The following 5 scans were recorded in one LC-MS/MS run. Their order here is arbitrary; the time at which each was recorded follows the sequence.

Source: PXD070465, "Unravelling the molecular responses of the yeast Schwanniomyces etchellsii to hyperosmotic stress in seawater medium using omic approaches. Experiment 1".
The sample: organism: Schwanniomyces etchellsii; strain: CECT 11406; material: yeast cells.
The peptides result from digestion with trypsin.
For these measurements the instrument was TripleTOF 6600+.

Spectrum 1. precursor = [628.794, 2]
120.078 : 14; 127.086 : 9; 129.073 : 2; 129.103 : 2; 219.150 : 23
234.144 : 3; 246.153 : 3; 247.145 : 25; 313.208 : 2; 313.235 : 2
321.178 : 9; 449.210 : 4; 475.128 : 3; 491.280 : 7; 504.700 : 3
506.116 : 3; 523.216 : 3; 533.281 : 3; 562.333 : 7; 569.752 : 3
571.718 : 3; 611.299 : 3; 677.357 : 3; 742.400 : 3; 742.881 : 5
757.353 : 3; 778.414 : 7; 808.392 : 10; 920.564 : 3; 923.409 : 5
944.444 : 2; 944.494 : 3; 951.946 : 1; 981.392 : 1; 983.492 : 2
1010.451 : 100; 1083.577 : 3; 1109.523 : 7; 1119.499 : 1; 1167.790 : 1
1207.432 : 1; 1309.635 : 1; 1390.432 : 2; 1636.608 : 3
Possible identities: {"FVSDMDAGLSSK": "99%"}
Annotated peaks: 1010.451 = y(10) | 247.145 = b(2) | 219.150 = a(2) | 120.078 = F immonium | 808.392 = y(8) | 321.178 = y(3) | 1109.523 = y(11) | 491.280 = y(5) | 923.409 = y(9) | 449.210 = b(4) | 234.144 = y(2) | 677.357 = y(7) | 129.103 = y(1)-H2O
RT (min): 16.1

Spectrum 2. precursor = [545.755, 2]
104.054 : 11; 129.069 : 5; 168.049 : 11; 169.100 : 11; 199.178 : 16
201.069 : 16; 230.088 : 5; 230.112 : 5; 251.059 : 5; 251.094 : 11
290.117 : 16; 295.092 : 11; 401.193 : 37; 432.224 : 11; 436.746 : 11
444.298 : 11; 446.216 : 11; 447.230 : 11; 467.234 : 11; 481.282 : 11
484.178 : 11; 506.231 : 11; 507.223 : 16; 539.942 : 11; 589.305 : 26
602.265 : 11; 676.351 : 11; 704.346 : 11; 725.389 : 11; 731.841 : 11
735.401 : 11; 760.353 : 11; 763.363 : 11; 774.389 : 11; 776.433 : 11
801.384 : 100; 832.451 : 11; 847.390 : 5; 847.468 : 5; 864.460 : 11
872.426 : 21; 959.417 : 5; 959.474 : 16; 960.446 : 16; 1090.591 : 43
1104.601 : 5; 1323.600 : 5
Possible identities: {"MSAPDMPSVR": "99%"}
Annotated peaks: 801.384 = y(7) | 401.193 = y(7)^2 | 589.305 = y(5) | 872.426 = y(8) | 201.069 = b(2)-H2O | 290.117 = b(3) | 959.474 = y(9) | 104.054 = M immonium | 484.178 = b(5)-H2O | 704.346 = y(6)
RT (min): 15.4

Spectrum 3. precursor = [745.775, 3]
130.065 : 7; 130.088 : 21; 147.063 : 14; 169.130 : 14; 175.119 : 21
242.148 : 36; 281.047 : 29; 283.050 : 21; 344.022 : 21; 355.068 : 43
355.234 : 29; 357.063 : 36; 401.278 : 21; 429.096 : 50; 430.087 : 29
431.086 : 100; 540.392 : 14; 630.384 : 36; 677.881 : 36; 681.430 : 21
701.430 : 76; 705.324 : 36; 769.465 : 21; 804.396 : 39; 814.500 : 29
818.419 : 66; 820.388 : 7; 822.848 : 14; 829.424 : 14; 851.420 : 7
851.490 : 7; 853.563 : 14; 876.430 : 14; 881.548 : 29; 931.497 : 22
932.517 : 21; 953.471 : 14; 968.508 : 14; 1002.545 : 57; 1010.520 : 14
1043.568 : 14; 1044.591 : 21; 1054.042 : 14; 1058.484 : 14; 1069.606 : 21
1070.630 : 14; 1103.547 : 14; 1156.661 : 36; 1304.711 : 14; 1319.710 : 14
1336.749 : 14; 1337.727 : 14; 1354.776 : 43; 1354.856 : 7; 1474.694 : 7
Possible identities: {"IQLLVNSLPTLDNLATQILR": "99%"}
Annotated peaks: 701.430 = y(6) | 1354.776 = y(12) | 630.384 = y(5) | 242.148 = b(2) | 677.881 = y(12)^2 | 1156.661 = y(10) | 814.500 = y(7) | 355.234 = b(3) | 881.548 = b(8) | 175.119 = y(1) | 681.430 = b(6) | 932.517 = y(17)-NH3^2 | 1043.568 = y(9) | 1336.749 = y(12)-H2O | 1337.727 = y(12)-NH3
RT (min): 45.4

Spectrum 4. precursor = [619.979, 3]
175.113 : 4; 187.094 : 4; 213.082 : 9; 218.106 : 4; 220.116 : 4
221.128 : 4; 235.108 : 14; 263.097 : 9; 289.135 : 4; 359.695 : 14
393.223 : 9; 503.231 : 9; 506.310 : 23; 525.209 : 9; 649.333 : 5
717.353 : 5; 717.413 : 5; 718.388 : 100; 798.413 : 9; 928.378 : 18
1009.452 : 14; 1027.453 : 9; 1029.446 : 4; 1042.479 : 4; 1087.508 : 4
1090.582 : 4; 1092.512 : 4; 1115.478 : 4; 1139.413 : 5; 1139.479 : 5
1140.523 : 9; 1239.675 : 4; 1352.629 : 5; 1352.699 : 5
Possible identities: {"DFYVKDC[+57.0215]VLPDIFAR": "99%"}
Annotated peaks: 718.388 = y(6) | 506.310 = y(4) | 928.378 = b(7) | 235.108 = a(2) | 359.695 = y(6)^2 | 1009.452 = b(8)-H2O | 393.223 = y(3) | 798.413 = y(13)^2 | 1027.453 = b(8) | 1140.523 = b(9) | 1352.629 = b(11) | 1090.582 = y(9)
RT (min): 32.7

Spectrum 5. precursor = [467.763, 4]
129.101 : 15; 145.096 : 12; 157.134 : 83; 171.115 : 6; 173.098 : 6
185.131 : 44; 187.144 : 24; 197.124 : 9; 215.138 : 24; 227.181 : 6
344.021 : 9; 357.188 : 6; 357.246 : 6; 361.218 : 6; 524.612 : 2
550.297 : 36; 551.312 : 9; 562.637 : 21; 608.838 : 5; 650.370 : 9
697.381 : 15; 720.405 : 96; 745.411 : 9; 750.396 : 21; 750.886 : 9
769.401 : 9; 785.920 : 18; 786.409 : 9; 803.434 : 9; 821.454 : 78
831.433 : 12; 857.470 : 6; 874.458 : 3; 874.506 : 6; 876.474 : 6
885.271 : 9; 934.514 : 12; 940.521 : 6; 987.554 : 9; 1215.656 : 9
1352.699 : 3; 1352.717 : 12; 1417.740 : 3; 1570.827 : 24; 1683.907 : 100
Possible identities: {"AIIAFHDLIENKLENK": "99%"}
Annotated peaks: 1683.907 = y(14) | 157.134 = a(2) | 185.131 = b(2) | 1570.827 = y(13) | 750.396 = y(12)^2 | 785.920 = y(13)^2 | 129.101 = y(1)-H2O | 934.514 = prec^2 | 1352.717 = y(11) | 745.411 = y(6) | 987.554 = y(8) | 1215.656 = y(10) | 874.458 = y(7)
RT (min): 25.0